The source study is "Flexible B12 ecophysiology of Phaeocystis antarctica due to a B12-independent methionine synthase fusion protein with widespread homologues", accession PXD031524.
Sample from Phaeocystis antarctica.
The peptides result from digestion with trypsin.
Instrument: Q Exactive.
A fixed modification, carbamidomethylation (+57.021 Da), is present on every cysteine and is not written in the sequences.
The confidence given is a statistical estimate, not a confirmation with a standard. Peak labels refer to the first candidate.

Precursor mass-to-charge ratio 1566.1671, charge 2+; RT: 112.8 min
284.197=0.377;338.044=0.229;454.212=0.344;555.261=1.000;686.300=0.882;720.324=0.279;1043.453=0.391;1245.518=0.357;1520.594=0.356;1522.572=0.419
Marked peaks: 284.197 (b3); 454.212 (y3); 555.261 (y4); 686.300 (y5); 1043.453 (y8); 1520.594 (y12)
Match: VAIFGLGDQGGYGDNFCDAMDELMTCFK [90%]
Precursor error: +0.5 ppm; Backbone bonds with an ion: 6 of 27; Source protein: Flavodoxin-like domain-containing protein (PANT1444_LOCUS19329, A0A6T7TZC0); Organism: Phaeocystis antarctica; Neutral mass: 3130.320 Da; Order not shown by the fragments: V1-I3, F4-F16, C17-M20, D21-L23, C26-K28